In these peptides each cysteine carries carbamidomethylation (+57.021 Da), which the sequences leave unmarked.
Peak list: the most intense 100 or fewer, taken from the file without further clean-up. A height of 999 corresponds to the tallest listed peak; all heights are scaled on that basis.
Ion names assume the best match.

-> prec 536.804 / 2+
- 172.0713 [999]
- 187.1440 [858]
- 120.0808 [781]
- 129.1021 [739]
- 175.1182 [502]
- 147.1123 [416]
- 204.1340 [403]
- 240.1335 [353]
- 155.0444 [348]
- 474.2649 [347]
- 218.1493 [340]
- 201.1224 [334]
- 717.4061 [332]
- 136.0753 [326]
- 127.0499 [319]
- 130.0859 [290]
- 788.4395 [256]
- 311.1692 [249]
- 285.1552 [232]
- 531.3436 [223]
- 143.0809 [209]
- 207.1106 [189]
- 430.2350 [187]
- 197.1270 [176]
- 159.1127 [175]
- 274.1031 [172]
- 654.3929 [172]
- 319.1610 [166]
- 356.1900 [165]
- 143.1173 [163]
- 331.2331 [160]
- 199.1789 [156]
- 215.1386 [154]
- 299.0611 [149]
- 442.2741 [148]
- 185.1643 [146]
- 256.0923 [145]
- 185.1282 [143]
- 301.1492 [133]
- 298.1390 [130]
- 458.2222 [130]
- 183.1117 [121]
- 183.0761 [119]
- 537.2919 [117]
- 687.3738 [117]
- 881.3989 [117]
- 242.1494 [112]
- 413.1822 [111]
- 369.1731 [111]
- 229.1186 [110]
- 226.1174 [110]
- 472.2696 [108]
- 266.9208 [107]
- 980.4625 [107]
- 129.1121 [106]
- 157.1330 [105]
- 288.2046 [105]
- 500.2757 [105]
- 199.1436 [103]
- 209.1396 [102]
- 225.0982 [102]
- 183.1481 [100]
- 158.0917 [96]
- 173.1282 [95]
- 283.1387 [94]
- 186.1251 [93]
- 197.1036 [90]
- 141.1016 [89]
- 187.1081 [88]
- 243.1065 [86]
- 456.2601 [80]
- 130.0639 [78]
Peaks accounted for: 129.1021: y1-H2O, 130.0859: y1-NH3, 147.1123: y1, 155.0444: b2-NH3, 172.0713: b2, 201.1224: y2-NH3, 218.1493: y2, 256.0923: internal-ADS-H2O, 274.1031: internal-ADS, 285.1552: b3, 331.2331: y3, 356.1900: b4, 531.3436: y5, 717.4061: y7, 788.4395: y8
Interpretation: GNLAADSLLAK (high)
Calculated mass: 1071.5924 Da
Share of listed intensity explained: 34%
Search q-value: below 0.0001
From protein: Probable ATPase (PMI0740, B4ET52)
Precursor neutral mass: 1071.593 Da
Residues whose order the peaks leave open: G1-N2, A5-D6, S7-L8

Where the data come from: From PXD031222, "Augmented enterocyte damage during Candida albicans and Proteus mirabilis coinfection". Species listed for the study: Candida albicans and Proteus mirabilis HI4320. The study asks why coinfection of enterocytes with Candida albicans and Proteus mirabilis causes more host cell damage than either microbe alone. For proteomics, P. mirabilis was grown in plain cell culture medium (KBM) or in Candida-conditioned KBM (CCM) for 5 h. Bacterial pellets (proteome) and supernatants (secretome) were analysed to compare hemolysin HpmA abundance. The sample: strain: HI4320; medium: KBM cell culture medium; treatment: none (unconditioned medium); time: 5 h. Digested with trypsin. Data were collected on Q Exactive HF.